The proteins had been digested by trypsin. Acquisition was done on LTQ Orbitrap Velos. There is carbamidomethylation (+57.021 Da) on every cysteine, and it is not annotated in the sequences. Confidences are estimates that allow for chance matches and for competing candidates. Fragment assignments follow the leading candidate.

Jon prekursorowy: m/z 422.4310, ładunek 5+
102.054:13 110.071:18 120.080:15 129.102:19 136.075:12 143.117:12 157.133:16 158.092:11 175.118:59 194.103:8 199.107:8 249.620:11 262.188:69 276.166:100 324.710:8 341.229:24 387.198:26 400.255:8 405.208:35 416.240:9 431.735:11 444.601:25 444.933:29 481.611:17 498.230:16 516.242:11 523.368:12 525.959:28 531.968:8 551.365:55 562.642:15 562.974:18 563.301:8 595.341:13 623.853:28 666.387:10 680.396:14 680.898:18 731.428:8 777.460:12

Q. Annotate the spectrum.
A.
y1+	175.118
y2+	276.166
y3+	405.208
b3+	341.229
b5+	551.365
b6++	324.710
b7+	777.460
b10++	595.341
b11++	623.853
b11+++	416.240
b12++	680.396
b14+++	525.959
y1-NH3+	158.092
y3-H2O+	387.198
y3-H2O++	194.103
y4-NH3+	516.242
a2+	157.133
a5+	523.368
imm(E)	102.054
imm(H)	110.071
imm(F)	120.080
b12++ M+1	680.898

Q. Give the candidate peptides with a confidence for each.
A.
1) ALRPLPEKFHGLTDQETR, probability 99%

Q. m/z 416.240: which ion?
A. Identity of m/z 416.240: b11+++ - the first 11 residues (ALRPLPEKFHG), charge 3+.